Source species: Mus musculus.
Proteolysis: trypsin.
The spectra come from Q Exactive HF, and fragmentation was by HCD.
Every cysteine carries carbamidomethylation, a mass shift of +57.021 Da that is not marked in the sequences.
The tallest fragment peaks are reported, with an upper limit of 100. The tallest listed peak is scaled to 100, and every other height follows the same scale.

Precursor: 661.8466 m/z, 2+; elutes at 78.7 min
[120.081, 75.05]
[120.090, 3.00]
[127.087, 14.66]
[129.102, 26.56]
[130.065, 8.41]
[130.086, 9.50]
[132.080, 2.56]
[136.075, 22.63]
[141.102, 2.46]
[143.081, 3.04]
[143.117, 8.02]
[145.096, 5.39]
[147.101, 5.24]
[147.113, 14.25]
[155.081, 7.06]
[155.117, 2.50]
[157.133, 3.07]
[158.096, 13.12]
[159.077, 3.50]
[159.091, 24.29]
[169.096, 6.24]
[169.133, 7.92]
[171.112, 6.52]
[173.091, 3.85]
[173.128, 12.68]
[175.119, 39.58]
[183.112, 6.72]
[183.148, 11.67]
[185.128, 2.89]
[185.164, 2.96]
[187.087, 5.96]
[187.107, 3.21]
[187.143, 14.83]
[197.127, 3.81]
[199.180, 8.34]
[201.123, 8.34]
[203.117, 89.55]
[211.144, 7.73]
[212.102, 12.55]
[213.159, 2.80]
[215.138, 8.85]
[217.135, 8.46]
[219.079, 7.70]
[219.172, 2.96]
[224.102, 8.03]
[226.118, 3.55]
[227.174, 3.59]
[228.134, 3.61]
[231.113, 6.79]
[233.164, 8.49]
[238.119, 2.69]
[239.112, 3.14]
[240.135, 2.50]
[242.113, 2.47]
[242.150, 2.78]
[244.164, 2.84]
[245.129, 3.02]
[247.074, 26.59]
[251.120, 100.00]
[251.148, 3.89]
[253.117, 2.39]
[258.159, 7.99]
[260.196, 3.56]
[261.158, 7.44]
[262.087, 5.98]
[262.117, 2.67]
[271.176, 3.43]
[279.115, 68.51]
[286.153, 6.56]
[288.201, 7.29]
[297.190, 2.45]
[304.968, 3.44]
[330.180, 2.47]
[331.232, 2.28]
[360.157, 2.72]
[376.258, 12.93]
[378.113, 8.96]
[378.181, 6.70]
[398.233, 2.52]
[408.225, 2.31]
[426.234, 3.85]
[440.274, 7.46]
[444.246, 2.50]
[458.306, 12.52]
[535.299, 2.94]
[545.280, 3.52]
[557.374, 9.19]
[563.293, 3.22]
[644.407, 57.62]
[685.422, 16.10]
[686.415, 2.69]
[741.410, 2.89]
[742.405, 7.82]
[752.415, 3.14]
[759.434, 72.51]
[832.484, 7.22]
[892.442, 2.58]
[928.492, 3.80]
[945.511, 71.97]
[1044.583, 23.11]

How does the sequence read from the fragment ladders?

The neutral mass of the precursor (m/z 661.8466, 2+) is 1321.679 Da.

y ions: C-terminus first, starting mass water plus a proton (19.018):
y1 175.119: +156.101 = R
y2 288.201: +113.082 = L/I
y4 458.306: +170.105 = a mass that would fit A + V, or G + L/I
y5 557.374: +99.068 = V
y6 644.407: +87.033 = S
y7 759.434: +115.027 = tentatively D
y8 945.511: +186.077 = W
y9 1044.583: +99.072 = V
Intact peptide (MH+) less the final y ion: 278.10 = a mass that would fit D + Y, or F + M

b ions read from the N-terminal end; the starting point is a proton (1.007):
b2 279.115: +278.108 = a mass that would fit D + Y, or F + M
b3 378.181: +99.066 = V

So far the sequence reads <278.108>VW<115.027>SV<170.105>LR, with masses in place of the unread parts. L = Leu or Ile.

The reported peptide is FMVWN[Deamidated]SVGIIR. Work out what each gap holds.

FM accounts for the 278.108 gap (calc. 278.109).
N[Deamidated] accounts for the 115.027 gap (calc. 115.027).
GI accounts for the 170.105 gap (calc. 170.106).
The peptide's calculated mass is 1321.685 Da.

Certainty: 0.99
Ions assigned:
immonium F	120.081
int GI-CO	143.117
immonium W	159.091
int SV-H2O	169.096
int GI	171.112
y1	175.119
int SV	187.107
int II-CO	199.180
int II	227.174
int MV	231.113
a2	251.120
int VW-CO	258.159
y2-NH3	271.176
b2	279.115
int VW	286.153
y2	288.201
b3	378.181
y4	458.306
y5	557.374
y6	644.407
y7-NH3	742.405
y7	759.434
y8-NH3	928.492
y8	945.511
y9	1044.583